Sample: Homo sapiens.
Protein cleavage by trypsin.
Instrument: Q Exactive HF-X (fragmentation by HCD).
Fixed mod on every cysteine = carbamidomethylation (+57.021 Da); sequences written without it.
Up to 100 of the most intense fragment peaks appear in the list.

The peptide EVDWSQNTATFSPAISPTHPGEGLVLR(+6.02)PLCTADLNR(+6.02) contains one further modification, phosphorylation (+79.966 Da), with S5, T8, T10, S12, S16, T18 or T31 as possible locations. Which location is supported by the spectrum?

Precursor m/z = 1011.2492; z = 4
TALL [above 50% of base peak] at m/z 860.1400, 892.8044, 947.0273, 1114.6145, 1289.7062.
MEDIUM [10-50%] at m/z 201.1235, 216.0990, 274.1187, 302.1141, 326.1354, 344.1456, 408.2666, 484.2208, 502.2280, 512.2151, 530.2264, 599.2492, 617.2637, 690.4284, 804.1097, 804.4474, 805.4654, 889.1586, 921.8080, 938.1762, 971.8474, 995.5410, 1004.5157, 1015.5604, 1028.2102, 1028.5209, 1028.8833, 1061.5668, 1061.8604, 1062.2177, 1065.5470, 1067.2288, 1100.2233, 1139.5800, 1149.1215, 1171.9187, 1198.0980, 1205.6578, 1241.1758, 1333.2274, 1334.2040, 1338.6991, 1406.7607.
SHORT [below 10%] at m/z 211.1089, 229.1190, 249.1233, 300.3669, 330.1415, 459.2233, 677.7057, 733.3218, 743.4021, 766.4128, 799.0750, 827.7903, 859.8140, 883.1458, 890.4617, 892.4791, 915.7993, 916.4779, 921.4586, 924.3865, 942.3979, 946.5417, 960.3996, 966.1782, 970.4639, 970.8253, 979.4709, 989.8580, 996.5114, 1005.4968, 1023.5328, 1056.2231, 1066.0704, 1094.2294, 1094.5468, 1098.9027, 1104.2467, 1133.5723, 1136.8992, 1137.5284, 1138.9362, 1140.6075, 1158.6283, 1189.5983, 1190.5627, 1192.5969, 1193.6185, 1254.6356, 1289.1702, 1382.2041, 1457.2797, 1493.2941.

The site of modification is S16; the peptide is EVDWSQNTATFSPAIS(+79.97)PTHPGEGLVLR(+6.02)PLCTADLNR(+6.02). The fragment evidence, y20³⁺ at 743.4021, y19²⁺ at 1066.0704 and y20²⁺ at 1114.6145, agrees with S16 but not with T18. The observation of y24³⁺ at 892.8044, y21²⁺ at 1198.0980 and y24²⁺ at 1338.6991 is consistent with S16 and inconsistent with S12. Checked against y24³⁺ at 892.8044, y25³⁺ at 921.8080 and y24²⁺ at 1338.6991: S16 fits, no fit for T10.

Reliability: 99%
Peak assignments:
m/z 201.1235: a2
m/z 211.1089: b2-H2O
m/z 216.0990: internal SQ
m/z 229.1190: b2
m/z 249.1233: internal TF
m/z 274.1187: internal WS
m/z 302.1141: internal DW
m/z 326.1354: b3-H2O
m/z 330.1415: internal SQN
m/z 344.1456: b3
m/z 408.2666: y3
m/z 502.2280: a4
m/z 512.2151: b4-H2O
m/z 530.2264: b4
m/z 599.2492: b5-H2O
m/z 617.2637: b5
m/z 743.4021: y20³⁺
m/z 799.0750: y21³⁺
m/z 805.4654: y14²⁺
m/z 892.8044: y24³⁺
m/z 921.8080: y25³⁺
m/z 942.3979: b8-H2O
m/z 947.0273: y17²⁺
m/z 960.3996: b8
m/z 970.8253: y26³⁺
m/z 1004.5157: y27³⁺
m/z 1015.5604: y18²⁺
m/z 1028.2102: y28³⁺
m/z 1061.8604: y29³⁺
m/z 1065.5470: y9
m/z 1066.0704: y19²⁺
m/z 1114.6145: y20²⁺
m/z 1149.1215: y21-H3PO4²⁺
m/z 1189.5983: y21-NH3²⁺
m/z 1198.0980: y21²⁺
m/z 1205.6578: y22-H3PO4²⁺
m/z 1241.1758: y23-H3PO4²⁺
m/z 1254.6356: y22²⁺
m/z 1289.7062: y24-H3PO4²⁺
m/z 1333.2274: y25-H3PO4²⁺
m/z 1338.6991: y24²⁺
m/z 1382.2041: y25²⁺
m/z 1406.7607: y26-H3PO4²⁺
m/z 1457.2797: y27-H3PO4²⁺